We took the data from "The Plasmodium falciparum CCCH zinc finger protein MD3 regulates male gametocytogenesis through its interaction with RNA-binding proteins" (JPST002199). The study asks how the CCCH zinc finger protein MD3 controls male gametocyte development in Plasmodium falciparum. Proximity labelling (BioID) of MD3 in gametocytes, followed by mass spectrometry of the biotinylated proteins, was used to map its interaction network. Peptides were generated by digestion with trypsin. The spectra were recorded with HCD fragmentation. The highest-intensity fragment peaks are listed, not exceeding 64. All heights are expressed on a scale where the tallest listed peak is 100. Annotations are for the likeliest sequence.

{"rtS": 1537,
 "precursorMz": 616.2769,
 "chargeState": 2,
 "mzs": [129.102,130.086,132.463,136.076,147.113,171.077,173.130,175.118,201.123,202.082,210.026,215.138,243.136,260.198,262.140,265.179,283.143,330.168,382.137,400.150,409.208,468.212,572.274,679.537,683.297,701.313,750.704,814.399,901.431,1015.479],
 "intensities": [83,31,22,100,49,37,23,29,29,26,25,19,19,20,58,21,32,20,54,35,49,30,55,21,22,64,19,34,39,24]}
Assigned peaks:
136.08	immonium Y
129.10	y1-H2O+
701.31	y5+
262.14	y2+
572.27	y4+
409.21	y3+
147.11	y1+
901.43	y7+
400.15	b4-H2O+
814.40	y6+
130.09	y1-NH3+
201.12	int. SI
202.08	int. SN
1015.48	y8+
173.13	int. SI-CO
330.17	int. SIE
243.14	int. IE
215.14	int. IE-CO
Candidate: ESNSIEYFDK
Match probability: 0.99
PTMs: none; Formula: C54H78N12O21; Calculated monoisotopic mass: 1230.5404 Da; Precursor mass error: -1.0 ppm; Neutral mass: 1230.539 Da; Residues the ladder does not order: E1-S2